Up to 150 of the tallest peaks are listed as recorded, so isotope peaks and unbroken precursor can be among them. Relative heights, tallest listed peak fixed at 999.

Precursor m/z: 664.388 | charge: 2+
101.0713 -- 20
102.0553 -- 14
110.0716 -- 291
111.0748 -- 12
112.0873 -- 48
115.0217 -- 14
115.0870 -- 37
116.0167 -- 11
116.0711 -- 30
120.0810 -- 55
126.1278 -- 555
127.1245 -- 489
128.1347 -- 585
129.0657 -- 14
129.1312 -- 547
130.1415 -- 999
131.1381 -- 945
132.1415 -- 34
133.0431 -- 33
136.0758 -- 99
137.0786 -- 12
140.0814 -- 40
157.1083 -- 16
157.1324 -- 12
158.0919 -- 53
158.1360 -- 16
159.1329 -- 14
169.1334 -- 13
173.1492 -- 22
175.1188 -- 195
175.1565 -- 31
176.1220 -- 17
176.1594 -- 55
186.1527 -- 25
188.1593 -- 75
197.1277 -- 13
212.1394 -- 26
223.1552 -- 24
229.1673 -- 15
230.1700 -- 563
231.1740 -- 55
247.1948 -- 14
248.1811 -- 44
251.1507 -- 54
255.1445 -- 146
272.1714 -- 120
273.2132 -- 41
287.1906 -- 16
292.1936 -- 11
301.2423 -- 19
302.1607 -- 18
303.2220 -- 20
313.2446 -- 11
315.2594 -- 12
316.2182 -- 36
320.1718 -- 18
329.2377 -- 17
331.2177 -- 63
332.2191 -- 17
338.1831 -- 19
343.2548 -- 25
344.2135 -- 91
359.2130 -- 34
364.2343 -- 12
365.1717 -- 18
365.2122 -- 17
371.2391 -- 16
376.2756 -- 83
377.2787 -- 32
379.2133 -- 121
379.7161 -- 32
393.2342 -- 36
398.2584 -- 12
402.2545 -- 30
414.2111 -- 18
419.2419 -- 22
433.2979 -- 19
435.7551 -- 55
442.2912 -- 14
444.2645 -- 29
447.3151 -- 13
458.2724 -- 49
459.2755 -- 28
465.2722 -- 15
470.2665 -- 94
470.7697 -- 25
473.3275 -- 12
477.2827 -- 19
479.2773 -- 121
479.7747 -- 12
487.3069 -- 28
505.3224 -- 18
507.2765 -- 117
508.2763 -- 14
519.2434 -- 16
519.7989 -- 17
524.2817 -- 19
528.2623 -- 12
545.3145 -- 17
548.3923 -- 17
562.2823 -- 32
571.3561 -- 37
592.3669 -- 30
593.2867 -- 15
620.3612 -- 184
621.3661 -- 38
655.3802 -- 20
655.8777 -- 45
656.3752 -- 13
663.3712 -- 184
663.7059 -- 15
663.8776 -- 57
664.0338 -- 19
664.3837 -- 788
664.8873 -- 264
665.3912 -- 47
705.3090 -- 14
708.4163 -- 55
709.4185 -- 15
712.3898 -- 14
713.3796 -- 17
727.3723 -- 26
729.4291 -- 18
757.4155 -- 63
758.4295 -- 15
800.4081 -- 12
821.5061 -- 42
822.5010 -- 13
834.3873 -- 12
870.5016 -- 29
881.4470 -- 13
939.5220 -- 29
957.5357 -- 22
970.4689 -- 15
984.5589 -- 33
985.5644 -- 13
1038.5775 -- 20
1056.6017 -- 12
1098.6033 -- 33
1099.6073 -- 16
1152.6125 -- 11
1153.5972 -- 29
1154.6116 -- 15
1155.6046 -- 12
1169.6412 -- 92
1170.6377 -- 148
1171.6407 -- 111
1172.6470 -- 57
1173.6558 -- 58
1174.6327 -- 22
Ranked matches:
- [TMT6plex]-NYLHLSVPR (confidence 99%)
Modified residues: a TMT 6/10/11-plex tag on the N-terminus
Share of listed intensity explained: 76%
Bond coverage: 8 of 8
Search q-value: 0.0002
Fragment annotation:
mz,ion
110.0716,imm. H
111.0748,imm. H isotope
112.0873,imm. R-NH3
126.1278,reporter ion
127.1245,reporter ion
128.1347,reporter ion
129.1312,reporter ion
130.1415,reporter ion
131.1381,reporter ion
132.1415,reporter ion isotope
136.0758,imm. Y
137.0786,imm. Y isotope
157.1083,y1-H2O
158.0919,y1-NH3
169.1334,int(VP-CO)
175.1188,y1
176.1220,y1 isotope
197.1277,int(VP)
223.1552,int(LH-CO)
230.1700,intact tag
231.1740,intact tag isotope
251.1507,int(LH)
255.1445,y2-NH3
272.1714,y2
316.2182,a1
320.1718,int(HLS-H2O)
338.1831,int(HLS)
344.2135,b1
364.2343,int(LHL)
371.2391,y3
379.2133,b4++
379.7161,b4++ isotope
414.2111,int(YLH)
435.7551,b5++
458.2724,y4
459.2755,y4 isotope
470.2665,b6-H2O++
470.7697,b6-H2O++ isotope
507.2765,b2
508.2763,b2 isotope
519.7989,b7-H2O++
571.3561,y5
592.3669,a3
620.3612,b3
621.3661,b3 isotope
655.3802,p-H2O++
655.8777,p-NH3++
656.3752,p-NH3++ isotope
664.3837,p++
664.8873,p++ isotope
665.3912,p++ 2nd isotope
708.4163,y6
709.4185,y6 isotope
729.4291,a4
757.4155,b4
821.5061,y7
870.5016,b5
939.5220,b6-H2O
957.5357,b6
984.5589,y8
985.5644,y8 isotope
1056.6017,b7

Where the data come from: The sample derives from Canis lupus familiaris. Recorded for this sample: material: blood plasma. For digestion, trypsin was used. These spectra were measured on Q Exactive Plus.